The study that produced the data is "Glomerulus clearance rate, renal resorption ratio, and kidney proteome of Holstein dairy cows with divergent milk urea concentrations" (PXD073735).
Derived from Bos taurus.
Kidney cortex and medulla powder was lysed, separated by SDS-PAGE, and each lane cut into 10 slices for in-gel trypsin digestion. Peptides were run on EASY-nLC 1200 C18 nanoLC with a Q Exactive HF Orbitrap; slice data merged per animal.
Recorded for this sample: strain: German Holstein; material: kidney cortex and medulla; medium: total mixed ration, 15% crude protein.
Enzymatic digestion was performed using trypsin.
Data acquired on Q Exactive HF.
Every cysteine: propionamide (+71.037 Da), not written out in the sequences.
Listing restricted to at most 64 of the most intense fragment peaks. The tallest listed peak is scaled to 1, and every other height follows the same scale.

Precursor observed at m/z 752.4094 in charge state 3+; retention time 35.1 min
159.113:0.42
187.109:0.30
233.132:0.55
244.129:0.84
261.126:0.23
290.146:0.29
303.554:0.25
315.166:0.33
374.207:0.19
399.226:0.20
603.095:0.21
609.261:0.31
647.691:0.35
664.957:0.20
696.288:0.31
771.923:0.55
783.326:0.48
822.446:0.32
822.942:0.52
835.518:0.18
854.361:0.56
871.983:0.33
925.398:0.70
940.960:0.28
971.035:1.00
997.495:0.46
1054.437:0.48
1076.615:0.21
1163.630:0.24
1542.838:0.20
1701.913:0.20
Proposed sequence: SVGAPTVTPNPASGPSPPQKPLR
Confidence: 90%
Formula: C99H163N29O31; Calculated mass: 2254.2070 Da; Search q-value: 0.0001; From protein: NHS like 3 (NHSL3, A0A3Q1MXQ4); Location: 881-903; Order not fixed by the main ion series: S1-V2, P5-T6, P9-A12, G14-S16, P17-R23
Fragment matches: 159.113 a2+ | 187.109 b2+ | 244.129 b3+ | 315.166 b4+ | 399.226 int. PTVT | 771.923 y15++ | 822.446 y16++ | 822.942 y16++ 13C | 835.518 y7+ | 871.983 y17++ | 971.035 y19++ | 1076.615 y10+ | 1163.630 y11+ | 1542.838 y15+
Probable second peptide in the scan: FSSQEAASSFGDDR [z=2] - 290.146 y2+ | 609.261 y5+ | 783.326 y7+ | 854.361 y8+ | 925.398 y9+ | 1054.437 y10+